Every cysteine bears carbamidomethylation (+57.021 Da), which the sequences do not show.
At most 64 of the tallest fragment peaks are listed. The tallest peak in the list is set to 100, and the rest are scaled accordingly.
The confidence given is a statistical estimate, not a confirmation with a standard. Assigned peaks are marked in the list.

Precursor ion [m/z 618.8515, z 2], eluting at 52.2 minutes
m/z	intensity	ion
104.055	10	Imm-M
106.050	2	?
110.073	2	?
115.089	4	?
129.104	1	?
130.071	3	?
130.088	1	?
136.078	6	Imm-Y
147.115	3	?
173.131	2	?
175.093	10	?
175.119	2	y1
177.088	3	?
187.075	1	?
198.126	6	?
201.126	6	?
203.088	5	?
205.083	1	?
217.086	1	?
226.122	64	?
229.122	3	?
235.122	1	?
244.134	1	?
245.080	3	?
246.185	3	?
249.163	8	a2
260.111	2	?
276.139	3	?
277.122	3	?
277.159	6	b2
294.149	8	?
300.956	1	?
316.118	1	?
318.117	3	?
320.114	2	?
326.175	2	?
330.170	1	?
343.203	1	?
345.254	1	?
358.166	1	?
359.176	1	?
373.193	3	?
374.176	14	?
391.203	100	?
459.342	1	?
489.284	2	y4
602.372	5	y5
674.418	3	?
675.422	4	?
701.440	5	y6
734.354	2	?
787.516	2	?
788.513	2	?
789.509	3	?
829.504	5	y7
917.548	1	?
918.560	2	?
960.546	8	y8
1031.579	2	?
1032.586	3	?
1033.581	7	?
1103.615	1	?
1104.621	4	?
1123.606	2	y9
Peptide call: IYMQVINSLR - almost certain, 99%
Modifications: none
Calculated mass: 1235.6696 Da
Error: +15.2 ppm
Matched intensity: 16%
Precursor neutral mass: 1235.688 Da
Order taken from the database: N7-L9
Probably mixed in: MADELSELVVK (2+, m/z 617.33): y1 147.115, b2 203.088, y2 246.185, b3 318.117, y3 345.254, y6 674.418, y9 1031.579

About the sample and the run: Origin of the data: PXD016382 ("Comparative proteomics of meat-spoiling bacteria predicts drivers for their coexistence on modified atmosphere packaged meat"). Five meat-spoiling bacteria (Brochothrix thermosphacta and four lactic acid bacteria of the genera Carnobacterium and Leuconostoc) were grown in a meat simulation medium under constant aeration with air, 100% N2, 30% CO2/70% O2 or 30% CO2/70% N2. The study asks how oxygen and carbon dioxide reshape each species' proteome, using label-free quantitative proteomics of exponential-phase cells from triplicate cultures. The sample: material: bacterial cells; medium: meat simulation medium; time: exponential growth phase. Digestion enzyme: trypsin. The mass spectrometer used was Q Exactive HF-X, with HCD as the fragmentation method.